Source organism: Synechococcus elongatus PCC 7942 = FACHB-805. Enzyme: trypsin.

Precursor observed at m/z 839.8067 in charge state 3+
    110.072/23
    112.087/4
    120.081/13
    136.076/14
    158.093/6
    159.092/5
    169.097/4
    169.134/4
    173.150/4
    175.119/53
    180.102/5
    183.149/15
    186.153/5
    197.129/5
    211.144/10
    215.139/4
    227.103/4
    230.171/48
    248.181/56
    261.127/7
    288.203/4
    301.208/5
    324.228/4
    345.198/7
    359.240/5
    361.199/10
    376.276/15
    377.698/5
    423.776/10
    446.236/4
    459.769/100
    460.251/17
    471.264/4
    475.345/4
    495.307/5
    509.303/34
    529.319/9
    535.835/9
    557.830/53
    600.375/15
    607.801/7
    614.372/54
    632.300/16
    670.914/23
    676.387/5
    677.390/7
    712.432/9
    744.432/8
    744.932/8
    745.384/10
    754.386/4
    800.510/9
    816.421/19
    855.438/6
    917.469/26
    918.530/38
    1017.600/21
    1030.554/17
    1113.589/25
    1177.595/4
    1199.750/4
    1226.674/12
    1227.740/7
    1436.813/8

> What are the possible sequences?
[+229.1629]-K[+229.1629]ESDVPIIM[+15.9949]LTALGDVADR
Probability: 0.99

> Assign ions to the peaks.
175.119 y1+
460.251 y4+
632.300 y6+
745.384 y7+
816.421 y8+
917.469 y9+
1030.554 y10+
1177.595 y11+
918.530 b4+
459.769 b4++
1017.600 b5+
509.303 b5++
557.830 b6++
1227.740 b7+
614.372 b7++
670.914 b8++
744.432 b9++
158.093 y1-NH3+
1113.589 y11-CH4SO+
1226.674 y12-CH4SO+
1436.813 y14-CH4SO+
169.134 int(VP-CO)
183.149 int(PI-CO)
197.129 int(VP)
211.144 int(PI)
215.139 int(LT)
261.127 int(IM[+15.9949])
324.228 int(PII)
471.264 int(PIIM[+15.9949])
112.087 imm(R-NH3)
230.171 whole tag
744.932 b9++ isotope